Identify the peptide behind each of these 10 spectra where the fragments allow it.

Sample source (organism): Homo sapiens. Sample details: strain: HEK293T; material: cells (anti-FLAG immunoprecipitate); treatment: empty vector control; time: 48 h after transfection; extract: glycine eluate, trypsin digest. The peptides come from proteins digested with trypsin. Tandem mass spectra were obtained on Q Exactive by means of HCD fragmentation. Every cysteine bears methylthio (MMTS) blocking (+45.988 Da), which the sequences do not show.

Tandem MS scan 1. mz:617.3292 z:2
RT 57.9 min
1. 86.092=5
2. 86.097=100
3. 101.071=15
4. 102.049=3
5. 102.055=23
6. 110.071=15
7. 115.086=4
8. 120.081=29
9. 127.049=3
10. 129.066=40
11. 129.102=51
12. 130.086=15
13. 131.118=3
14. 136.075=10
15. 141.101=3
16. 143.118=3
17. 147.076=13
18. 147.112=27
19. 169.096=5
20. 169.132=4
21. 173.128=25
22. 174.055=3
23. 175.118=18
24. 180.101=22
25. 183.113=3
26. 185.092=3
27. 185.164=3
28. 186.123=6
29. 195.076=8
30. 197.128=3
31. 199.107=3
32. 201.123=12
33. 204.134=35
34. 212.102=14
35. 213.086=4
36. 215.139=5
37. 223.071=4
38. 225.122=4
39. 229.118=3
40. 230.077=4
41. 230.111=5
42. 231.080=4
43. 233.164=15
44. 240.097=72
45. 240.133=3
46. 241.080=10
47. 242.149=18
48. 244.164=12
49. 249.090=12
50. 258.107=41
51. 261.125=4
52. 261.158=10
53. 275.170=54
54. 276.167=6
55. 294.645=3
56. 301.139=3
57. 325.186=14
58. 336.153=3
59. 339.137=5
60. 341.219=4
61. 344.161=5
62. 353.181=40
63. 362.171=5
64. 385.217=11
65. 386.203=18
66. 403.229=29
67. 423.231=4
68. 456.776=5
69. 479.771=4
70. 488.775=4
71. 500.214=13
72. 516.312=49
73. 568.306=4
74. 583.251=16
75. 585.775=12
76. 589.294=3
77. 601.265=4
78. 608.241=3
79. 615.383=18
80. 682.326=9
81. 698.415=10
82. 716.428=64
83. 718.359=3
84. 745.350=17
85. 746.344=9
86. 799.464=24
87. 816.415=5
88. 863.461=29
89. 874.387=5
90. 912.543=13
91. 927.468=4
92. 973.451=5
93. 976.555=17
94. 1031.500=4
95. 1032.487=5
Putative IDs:
#1 EQLM(+15.99)TVLQAGK (0.99)
Modifications: oxidation on M4
Assigned peaks:
m/z 86.097: imm. L/I
m/z 101.071: imm. Q
m/z 102.055: a1
m/z 129.066: int. AG
m/z 129.102: y1-H2O
m/z 130.086: y1-NH3
m/z 147.112: y1
m/z 173.128: int. TV-CO
m/z 183.113: int. TV-H2O
m/z 186.123: y2-H2O
m/z 201.123: int. TV
m/z 204.134: y2
m/z 230.111: a2
m/z 231.080: int. M(+15.99)T-H2O
m/z 240.097: b2-H2O
m/z 241.080: b2-NH3
m/z 242.149: int. QL
m/z 249.090: int. M(+15.99)T
m/z 258.107: b2
m/z 261.125: int. LM(+15.99)
m/z 275.170: y3
m/z 341.219: int. VLQ
m/z 344.161: int. LM(+15.99)T-H2O
m/z 353.181: b3-H2O
m/z 362.171: int. LM(+15.99)T
m/z 385.217: y4-H2O
m/z 386.203: y4-NH3
m/z 403.229: y4
m/z 423.231: y8-H2O²⁺
m/z 456.776: y9-CH4SO²⁺
m/z 479.771: y9-H2O²⁺
m/z 488.775: y9²⁺
m/z 500.214: b4-H2O
m/z 516.312: y5
m/z 601.265: b5-H2O
m/z 615.383: y6
m/z 698.415: y7-H2O
m/z 716.428: y7
m/z 799.464: y8-CH4SO
m/z 863.461: y8
m/z 912.543: y9-CH4SO
m/z 976.555: y9

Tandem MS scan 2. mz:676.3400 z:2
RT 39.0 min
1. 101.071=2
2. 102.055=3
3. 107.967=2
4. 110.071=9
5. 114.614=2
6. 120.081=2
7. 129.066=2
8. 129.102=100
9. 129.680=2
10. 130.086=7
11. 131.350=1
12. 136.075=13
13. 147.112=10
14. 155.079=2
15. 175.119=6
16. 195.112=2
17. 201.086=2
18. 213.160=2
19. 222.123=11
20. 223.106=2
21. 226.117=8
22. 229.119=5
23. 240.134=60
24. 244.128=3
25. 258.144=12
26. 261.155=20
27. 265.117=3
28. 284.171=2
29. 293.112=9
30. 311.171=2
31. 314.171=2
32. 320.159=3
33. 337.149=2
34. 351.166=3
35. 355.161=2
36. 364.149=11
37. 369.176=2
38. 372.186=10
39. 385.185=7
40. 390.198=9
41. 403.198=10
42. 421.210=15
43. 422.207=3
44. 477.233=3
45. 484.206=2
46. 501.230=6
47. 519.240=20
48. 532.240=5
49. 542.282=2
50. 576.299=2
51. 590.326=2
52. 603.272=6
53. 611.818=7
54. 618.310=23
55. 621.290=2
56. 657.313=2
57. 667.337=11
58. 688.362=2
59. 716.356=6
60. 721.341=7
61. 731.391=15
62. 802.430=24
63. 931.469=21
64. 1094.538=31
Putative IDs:
#1 EKYEAIVEENK (0.99)
Modifications: none
Assigned peaks:
m/z 102.055: a1
m/z 129.102: y1-H2O
m/z 130.086: y1-NH3
m/z 136.075: imm. Y
m/z 147.112: y1
m/z 201.086: int. EA
m/z 213.160: int. IV
m/z 229.119: int. VE
m/z 240.134: b2-H2O
m/z 244.128: y2-NH3
m/z 258.144: b2
m/z 261.155: y2
m/z 265.117: int. YE-CO
m/z 293.112: int. YE
m/z 314.171: int. EAI
m/z 364.149: int. YEA
m/z 372.186: y3-H2O
m/z 390.198: y3
m/z 403.198: b3-H2O
m/z 421.210: b3
m/z 477.233: int. YEAI
m/z 501.230: y4-H2O
m/z 519.240: y4
m/z 532.240: b4-H2O
m/z 603.272: b5-H2O
m/z 611.818: y10²⁺
m/z 618.310: y5
m/z 621.290: b5
m/z 667.337: parent-H2O²⁺
m/z 716.356: b6-H2O
m/z 731.391: y6
m/z 802.430: y7
m/z 931.469: y8
m/z 1094.538: y9

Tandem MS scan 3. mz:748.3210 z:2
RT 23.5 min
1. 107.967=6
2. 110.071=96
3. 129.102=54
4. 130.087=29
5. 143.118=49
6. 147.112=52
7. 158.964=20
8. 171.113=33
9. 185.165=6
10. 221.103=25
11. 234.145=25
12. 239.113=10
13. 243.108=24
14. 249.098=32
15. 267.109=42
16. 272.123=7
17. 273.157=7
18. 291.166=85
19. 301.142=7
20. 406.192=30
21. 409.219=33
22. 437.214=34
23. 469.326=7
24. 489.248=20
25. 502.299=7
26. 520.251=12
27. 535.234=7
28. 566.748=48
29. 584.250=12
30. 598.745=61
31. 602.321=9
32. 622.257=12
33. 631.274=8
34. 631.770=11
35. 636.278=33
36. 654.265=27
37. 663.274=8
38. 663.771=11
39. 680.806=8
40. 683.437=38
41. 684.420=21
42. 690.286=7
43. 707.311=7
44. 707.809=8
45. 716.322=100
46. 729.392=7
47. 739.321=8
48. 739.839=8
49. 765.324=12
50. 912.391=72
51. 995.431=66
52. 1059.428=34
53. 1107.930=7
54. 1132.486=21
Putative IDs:
#1 AVEHM(+15.99)FETEDGSK (0.99)
Modifications: oxidation on M5
Assigned peaks:
m/z 110.071: imm. H
m/z 129.102: y1-H2O
m/z 130.087: y1-NH3
m/z 143.118: a2
m/z 147.112: y1
m/z 171.113: b2
m/z 234.145: y2
m/z 239.113: int. EH-CO
m/z 249.098: int. EH-H2O
m/z 267.109: int. EH
m/z 273.157: y3-H2O
m/z 291.166: y3
m/z 406.192: y4
m/z 409.219: a4
m/z 437.214: b4
m/z 520.251: b5-CH4SO
m/z 535.234: y5
m/z 566.748: y10-CH4SO²⁺
m/z 584.250: b5
m/z 598.745: y10²⁺
m/z 636.278: y6
m/z 654.265: y11-H2O²⁺
m/z 663.274: y11²⁺
m/z 663.771: y11²⁺ M+1
m/z 716.322: parent-CH4SO²⁺
m/z 739.321: parent-H2O²⁺
m/z 765.324: y7
m/z 912.391: y8
m/z 995.431: y9-CH4SO
m/z 1059.428: y9
m/z 1132.486: y10-CH4SO

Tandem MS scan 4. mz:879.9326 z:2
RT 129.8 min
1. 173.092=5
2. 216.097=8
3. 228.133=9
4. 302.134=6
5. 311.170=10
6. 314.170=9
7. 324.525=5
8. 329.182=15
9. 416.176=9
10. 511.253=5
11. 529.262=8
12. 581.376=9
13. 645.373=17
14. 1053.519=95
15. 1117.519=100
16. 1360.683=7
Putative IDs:
#1 LNTAEIPCPEPIM(+15.99)LR (0.90)
Modifications: oxidation on M13
Assigned peaks:
m/z 173.092: int. TA
m/z 216.097: int. NT
m/z 228.133: b2
m/z 302.134: int. TAE
m/z 311.170: b3-H2O
m/z 314.170: int. AEI
m/z 329.182: b3
m/z 416.176: int. NTAE
m/z 511.253: b5-H2O
m/z 529.262: b5
m/z 581.376: y5-CH4SO
m/z 645.373: y5
m/z 1053.519: y9-CH4SO
m/z 1117.519: y9

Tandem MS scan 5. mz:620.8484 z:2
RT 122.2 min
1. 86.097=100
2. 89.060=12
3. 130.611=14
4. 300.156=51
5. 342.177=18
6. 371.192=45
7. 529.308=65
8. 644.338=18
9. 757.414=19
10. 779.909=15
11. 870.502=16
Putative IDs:
#1 DAIAILDGIPSR (0.90)
Modifications: none
Assigned peaks:
m/z 86.097: imm. L/I
m/z 300.156: b3
m/z 342.177: y3-NH3
m/z 371.192: b4
m/z 529.308: y5
m/z 644.338: y6
m/z 757.414: y7
m/z 870.502: y8

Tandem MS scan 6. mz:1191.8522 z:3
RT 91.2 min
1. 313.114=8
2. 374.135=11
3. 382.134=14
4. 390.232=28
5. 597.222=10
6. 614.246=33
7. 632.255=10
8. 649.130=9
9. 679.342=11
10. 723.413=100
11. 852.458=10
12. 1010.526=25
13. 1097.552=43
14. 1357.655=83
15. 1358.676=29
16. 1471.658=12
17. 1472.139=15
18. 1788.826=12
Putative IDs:
#1 QGSGSSQPM(+15.99)EVQEGYGFGSGDDPYSSAEPHVSGVK (0.60)
Assigned peaks:
m/z 313.114: b4-NH3
m/z 374.135: int. PM(+15.99)E
m/z 390.232: y4
m/z 614.246: b7-H2O
m/z 632.255: b7
m/z 679.342: y13²⁺
m/z 723.413: y7
m/z 852.458: y8
m/z 1010.526: y10
m/z 1097.552: y11
m/z 1357.655: y13
m/z 1471.658: y28²⁺
m/z 1788.826: y18

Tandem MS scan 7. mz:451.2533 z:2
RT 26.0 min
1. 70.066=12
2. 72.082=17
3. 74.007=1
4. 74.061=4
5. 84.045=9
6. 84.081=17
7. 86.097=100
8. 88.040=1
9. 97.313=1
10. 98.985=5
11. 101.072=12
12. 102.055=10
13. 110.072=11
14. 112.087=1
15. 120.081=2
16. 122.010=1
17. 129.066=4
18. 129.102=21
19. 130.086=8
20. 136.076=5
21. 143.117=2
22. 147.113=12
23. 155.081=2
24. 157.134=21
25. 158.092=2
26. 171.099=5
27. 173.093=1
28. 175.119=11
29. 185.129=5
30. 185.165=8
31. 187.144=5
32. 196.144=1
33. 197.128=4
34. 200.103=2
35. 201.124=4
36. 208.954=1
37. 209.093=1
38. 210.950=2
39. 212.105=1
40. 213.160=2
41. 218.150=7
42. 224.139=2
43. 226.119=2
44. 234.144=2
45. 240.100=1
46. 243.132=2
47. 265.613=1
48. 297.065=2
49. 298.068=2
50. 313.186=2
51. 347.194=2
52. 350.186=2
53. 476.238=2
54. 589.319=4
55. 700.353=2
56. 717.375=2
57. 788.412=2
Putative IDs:
#1 LAQLEEAK (0.99)
Modifications: none
Assigned peaks:
m/z 84.045: imm. E-H2O
m/z 84.081: imm. K-NH3
m/z 86.097: imm. L/I
m/z 101.072: imm. Q
m/z 102.055: imm. E
m/z 129.102: y1-H2O
m/z 130.086: y1-NH3
m/z 147.113: y1
m/z 157.134: a2
m/z 185.129: b2
m/z 200.103: int. AQ
m/z 201.124: y2-NH3
m/z 218.150: y2
m/z 243.132: int. LE
m/z 313.186: b3
m/z 347.194: y3
m/z 350.186: y6-H2O²⁺
m/z 476.238: y4
m/z 589.319: y5
m/z 700.353: y6-NH3
m/z 717.375: y6
m/z 788.412: y7

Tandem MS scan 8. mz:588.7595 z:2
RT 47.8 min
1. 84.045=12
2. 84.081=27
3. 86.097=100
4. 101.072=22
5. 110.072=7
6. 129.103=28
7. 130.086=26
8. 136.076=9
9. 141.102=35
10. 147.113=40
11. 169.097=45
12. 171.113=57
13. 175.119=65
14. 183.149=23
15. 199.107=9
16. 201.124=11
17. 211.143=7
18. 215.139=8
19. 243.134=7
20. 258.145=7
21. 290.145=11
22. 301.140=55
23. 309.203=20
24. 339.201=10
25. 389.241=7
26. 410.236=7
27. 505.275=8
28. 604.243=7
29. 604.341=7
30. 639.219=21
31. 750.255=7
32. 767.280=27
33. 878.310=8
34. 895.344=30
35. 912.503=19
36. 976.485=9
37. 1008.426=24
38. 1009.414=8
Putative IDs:
#1 APLQQCAEDR (0.99)
Modifications: only the fixed ones
Assigned peaks:
m/z 84.045: imm. E-H2O
m/z 86.097: imm. L/I
m/z 101.072: imm. Q
m/z 141.102: a2
m/z 169.097: b2
m/z 175.119: y1
m/z 183.149: int. PL-CO
m/z 211.143: int. PL
m/z 290.145: y2
m/z 339.201: int. PLQ
m/z 410.236: b4
m/z 639.219: y5
m/z 750.255: y6-NH3
m/z 767.280: y6
m/z 878.310: y7-NH3
m/z 895.344: y7
m/z 1008.426: y8

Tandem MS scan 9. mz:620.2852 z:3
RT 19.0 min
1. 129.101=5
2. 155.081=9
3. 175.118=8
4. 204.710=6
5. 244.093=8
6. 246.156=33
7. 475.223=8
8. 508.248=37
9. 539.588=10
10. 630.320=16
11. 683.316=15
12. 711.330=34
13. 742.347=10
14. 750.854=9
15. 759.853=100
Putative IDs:
#1 ADGPPGPHDGGDRPSAEAR (0.90)
Modifications: none
Assigned peaks:
m/z 155.081: int. GP
m/z 175.118: y1
m/z 244.093: b3
m/z 246.156: y2
m/z 508.248: y10²⁺
m/z 630.320: y6
m/z 711.330: y14²⁺
m/z 750.854: y15-H2O²⁺
m/z 759.853: y15²⁺

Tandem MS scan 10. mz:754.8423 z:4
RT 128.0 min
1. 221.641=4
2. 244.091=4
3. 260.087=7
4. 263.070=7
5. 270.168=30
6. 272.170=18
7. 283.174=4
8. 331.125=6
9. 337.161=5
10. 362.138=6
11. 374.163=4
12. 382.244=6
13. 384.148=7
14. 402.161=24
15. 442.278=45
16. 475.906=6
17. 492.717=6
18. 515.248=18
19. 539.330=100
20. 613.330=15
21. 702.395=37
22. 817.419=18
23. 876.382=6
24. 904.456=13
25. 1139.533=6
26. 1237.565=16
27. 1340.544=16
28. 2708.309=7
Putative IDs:
#1 SGDAAIVDM(+15.99)VPGKPM(+15.99)CVESFSDYPPLGR (0.90)
Modifications: oxidation on M9 and oxidation on M15
Assigned peaks:
m/z 221.641: y4²⁺
m/z 244.091: int. GDA
m/z 260.087: b3
m/z 263.070: int. DM(+15.99)
m/z 270.168: y5²⁺
m/z 283.174: int. PGK
m/z 331.125: b4
m/z 362.138: int. VDM(+15.99)
m/z 382.244: int. VPGK
m/z 384.148: b5-H2O
m/z 402.161: b5
m/z 442.278: y4
m/z 515.248: b6
m/z 539.330: y5
m/z 702.395: y6
m/z 817.419: y7
m/z 876.382: b9
m/z 904.456: y8